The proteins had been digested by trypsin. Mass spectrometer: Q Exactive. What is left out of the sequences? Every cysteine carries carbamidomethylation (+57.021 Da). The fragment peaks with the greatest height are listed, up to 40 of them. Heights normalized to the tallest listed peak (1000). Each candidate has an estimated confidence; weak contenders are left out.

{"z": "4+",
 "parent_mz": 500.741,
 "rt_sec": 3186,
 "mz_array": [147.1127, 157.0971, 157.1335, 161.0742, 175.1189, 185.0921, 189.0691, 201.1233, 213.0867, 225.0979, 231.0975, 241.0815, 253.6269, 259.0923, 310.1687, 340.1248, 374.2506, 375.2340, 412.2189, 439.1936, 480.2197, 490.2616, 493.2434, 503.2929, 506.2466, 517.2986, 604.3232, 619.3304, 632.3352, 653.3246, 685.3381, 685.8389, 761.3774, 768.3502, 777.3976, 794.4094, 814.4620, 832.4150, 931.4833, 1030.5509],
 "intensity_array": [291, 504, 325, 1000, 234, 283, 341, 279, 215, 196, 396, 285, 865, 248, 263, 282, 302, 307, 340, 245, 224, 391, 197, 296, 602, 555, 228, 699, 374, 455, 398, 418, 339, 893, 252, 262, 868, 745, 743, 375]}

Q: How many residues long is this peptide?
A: Length: 18 residues.

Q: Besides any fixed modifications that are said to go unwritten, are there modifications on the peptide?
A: Nope.

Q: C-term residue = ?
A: K = lysine.

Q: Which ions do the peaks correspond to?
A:
147.1127 → y1 +K
374.2506 → y3 +AR
503.2929 → y4 +E
632.3352 → y5 +E
761.3774 → y6 +E
832.4150 → y7 +A
931.4833 → y8 +V
1030.5509 → y9 +V
685.3381 → y12 2+ +DSH
777.3976 → y14 2+ +AI
189.0691 → b2 +GM
161.0742 → a2
340.1248 → int DSH
439.1936 → int DSHV
685.8389 → y12 2+ iso1

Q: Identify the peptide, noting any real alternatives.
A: GMEEAIDSHVVAEEEARK - 0.99